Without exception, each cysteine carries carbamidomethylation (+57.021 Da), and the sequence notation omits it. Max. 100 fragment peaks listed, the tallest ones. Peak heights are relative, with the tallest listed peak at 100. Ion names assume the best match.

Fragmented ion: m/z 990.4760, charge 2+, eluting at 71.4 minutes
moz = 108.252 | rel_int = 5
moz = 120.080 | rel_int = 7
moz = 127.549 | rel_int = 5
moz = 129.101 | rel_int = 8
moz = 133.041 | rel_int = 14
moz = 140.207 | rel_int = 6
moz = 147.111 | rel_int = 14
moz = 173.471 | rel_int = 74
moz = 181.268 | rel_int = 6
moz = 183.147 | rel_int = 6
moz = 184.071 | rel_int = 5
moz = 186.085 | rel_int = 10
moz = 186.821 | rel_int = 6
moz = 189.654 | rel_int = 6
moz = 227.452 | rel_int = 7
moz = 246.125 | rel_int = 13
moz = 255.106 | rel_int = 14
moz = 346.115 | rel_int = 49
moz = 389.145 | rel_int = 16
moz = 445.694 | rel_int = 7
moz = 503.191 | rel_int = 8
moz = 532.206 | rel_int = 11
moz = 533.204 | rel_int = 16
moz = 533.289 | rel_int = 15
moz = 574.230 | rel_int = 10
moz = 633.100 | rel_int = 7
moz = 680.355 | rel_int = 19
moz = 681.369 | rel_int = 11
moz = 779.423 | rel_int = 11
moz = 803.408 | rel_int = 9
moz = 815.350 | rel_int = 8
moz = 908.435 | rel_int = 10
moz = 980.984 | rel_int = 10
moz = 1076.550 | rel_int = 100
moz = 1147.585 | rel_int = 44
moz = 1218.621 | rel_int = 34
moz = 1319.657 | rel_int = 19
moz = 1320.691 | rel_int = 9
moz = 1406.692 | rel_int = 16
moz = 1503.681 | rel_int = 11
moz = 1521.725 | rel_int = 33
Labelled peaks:
F immonium: 120.080
y(1)-H2O: 129.101
C(cam) immonium: 133.041
y(1): 147.111
b(2): 186.085
b(3): 346.115
int CID: 389.145
y(5): 533.289
b(5): 574.230
y(6): 680.355
y(7): 779.423
y(10): 1076.550
y(11): 1147.585
y(12): 1218.621
y(13): 1319.657
y(14): 1406.692
y(15): 1521.725
Rank 1: ANCIDSTAAPEAVFASEVK
Conf.: 99%
Close rivals: none
Formula: C84H134N22O31S
Error: +3.5 ppm
Taxon: Labeo rohita

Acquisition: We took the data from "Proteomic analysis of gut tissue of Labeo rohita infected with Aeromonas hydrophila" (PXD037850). The origin of the sample is Labeo rohita. Recorded for this sample: material: intestine tissue; treatment: vehicle (PBS injection); time: 48 hours post infection. Proteins were subjected to digestion with trypsin. Instrument = Orbitrap Fusion; fragmentation = HCD.